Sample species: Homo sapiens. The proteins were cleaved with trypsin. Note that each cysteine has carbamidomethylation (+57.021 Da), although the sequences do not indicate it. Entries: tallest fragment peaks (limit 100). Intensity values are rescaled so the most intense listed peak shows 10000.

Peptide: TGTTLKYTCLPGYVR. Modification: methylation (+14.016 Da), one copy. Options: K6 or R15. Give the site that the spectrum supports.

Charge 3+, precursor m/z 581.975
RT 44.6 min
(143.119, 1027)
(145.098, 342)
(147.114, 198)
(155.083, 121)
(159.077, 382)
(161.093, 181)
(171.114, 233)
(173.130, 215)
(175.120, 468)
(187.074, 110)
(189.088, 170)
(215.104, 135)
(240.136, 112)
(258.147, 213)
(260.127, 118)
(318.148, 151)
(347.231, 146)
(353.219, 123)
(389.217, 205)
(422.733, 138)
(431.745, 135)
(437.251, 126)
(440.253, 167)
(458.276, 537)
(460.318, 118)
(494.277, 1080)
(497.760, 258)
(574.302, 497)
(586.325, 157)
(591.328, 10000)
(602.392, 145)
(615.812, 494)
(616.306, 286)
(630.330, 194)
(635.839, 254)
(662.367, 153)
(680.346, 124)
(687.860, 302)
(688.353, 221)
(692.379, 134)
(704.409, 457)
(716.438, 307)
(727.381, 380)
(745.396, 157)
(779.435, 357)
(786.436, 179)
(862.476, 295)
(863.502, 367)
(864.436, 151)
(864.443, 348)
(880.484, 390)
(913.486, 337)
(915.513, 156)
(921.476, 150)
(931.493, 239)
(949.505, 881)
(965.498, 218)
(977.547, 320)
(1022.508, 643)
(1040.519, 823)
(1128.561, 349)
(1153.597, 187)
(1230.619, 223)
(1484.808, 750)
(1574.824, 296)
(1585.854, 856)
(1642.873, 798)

Site: K6. Peptide: TGTTLK[+14.0157]YTCLPGYVR. Placement on K6 fits y4 at 494.277, y5 at 591.328 and b9 at 1040.519; placement on R15 does not.

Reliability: 90%
Explained peaks:
y5	591.328
y4	494.277
y13	1585.854
b9	1040.519
y14	1642.873
y12	1484.808
b9-H2O	1022.508
y5-NH3	574.302
y1	175.120
y6	704.409
b8	880.484
b2	159.077
b7	779.435
y9	1128.561
y7	864.443
b8-H2O	862.476
y10++	635.839
y8	965.498
b10	1153.597
internal PGY	318.148
b8-H2O++	431.745
y11++	692.379
y3	437.251
internal PG	155.083
b3	260.127